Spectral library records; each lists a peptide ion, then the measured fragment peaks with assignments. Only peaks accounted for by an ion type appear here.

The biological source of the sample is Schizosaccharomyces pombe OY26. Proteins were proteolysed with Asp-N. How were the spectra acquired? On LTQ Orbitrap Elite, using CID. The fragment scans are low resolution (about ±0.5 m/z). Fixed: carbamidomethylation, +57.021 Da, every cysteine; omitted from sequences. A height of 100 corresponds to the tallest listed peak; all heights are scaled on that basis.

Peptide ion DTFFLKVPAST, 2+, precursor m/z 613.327
BEGIN PEAKS
346.12	26 [b3-18]
357.23	14 [y4-18]
364.21	18 [b3]
375.20	77 [y4]
376.30	10 [y4 M+1]
474.41	29 [y5]
483.22	8 [a4]
511.26	17 [b4]
554.04	30 [b10(2+)]
624.33	21 [b5]
715.47	60 [y7]
716.50	15 [y7 M+1]
752.39	12 [b6]
851.51	100 [b7]
852.49	33 [b7 M+1]
862.50	35 [y8]
863.70	10 [y8 M+1]
1019.62	45 [b9]
1020.60	17 [b9 M+1]
1106.56	8 [b10]
END PEAKS
P(correct): 0.99

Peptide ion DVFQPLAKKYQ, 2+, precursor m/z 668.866
BEGIN PEAKS
310.16	6 [y2]
362.19	5 [b3]
424.49	10 [y7(2+)]
438.18	10 [y3]
561.88	12 [y9(2+)]
566.39	9 [y4]
611.61	14 [y10(2+)]
637.39	14 [y5]
638.56	7 [y5 M+1]
683.35	5 [b6-17]
750.64	8 [y6]
830.40	7 [y7-17]
847.49	100 [y7]
848.47	43 [y7 M+1]
958.50	9 [y8-17]
1027.49	8 [b9]
END PEAKS
P(correct): 0.99

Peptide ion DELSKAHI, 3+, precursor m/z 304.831
BEGIN PEAKS
217.02	19 [a2]
245.05	17 [b2]
278.14	50 [y5(2+)]
334.81	100 [y6(2+)]
340.14	12 [y3]
END PEAKS
P(correct): 0.99